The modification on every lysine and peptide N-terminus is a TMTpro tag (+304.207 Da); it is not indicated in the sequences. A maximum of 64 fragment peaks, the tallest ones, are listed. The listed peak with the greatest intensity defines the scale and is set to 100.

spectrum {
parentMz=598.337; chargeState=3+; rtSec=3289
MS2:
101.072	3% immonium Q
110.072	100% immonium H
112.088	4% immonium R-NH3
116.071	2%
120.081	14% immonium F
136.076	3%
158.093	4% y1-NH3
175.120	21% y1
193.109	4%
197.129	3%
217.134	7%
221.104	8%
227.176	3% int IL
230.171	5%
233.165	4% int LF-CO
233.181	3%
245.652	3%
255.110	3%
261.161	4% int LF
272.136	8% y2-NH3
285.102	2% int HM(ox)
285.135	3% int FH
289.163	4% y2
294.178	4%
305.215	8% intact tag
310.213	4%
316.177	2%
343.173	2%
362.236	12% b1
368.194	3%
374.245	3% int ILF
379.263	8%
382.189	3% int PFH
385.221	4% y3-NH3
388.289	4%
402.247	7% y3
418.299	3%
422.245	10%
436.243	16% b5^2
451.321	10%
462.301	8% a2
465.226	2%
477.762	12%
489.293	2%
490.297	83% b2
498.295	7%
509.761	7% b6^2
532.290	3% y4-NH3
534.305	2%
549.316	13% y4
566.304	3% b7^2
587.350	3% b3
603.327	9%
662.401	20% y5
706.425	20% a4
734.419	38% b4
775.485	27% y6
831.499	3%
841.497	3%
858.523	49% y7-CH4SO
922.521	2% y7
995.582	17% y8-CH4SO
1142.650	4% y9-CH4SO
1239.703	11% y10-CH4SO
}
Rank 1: GQPFHM(ox)ILFLNR
Est. probability: 0.99
Modifications: oxidation on M6; Chemical formula: C77[13C]7H130N20[15N]2O19S; Monoisotopic mass: 1791.9779 Da; Matched intensity: 80%; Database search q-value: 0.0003; Source protein: Protein-glutamine gamma-glutamyltransferase K (Tgm1, Q9JLF6); Residues: 143-154; Measured neutral mass: 1791.989 Da; Order not shown by the fragments: none

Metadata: Derived from Mus musculus. Sample details: run type: fraction series; material: liver; fraction: 22. The proteins underwent trypsin digestion. The mass spectrometer used was Orbitrap Exploris 480, with HCD as the fragmentation method.